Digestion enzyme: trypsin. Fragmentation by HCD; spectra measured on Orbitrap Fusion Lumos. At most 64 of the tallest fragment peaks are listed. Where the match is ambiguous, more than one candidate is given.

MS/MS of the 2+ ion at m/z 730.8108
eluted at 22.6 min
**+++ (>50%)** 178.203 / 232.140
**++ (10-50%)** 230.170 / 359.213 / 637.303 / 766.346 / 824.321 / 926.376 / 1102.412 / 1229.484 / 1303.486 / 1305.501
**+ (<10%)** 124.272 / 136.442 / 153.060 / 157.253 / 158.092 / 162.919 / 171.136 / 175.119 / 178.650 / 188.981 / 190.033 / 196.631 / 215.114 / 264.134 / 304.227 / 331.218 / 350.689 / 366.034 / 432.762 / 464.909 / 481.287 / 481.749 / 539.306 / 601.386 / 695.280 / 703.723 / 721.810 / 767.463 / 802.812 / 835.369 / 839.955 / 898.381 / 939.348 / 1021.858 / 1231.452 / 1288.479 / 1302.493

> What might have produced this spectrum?
(tmt)-EYDEC(cam)TSDGR (prob. 0.99)

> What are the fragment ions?
  232.14 y2
  1229.48 b8
  637.30 b3
  824.32 y7
  766.35 b4
  230.17 cleaved tag
  1102.41 y9
  359.21 b1
  926.38 b5
  331.22 a1
  158.09 y1-NH3
  215.11 y2-NH3
  695.28 y6
  175.12 y1
  721.81 precursor-H2O++
  898.38 a5
  939.35 y8

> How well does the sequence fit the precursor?
The mass error is -1.2 ppm, as the calculated m/z is 730.8117.

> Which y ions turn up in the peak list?
y1, y2, y6, y7, y8 and y9.

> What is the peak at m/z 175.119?
m/z 175.119: y1, the last residue (R), charge 1+.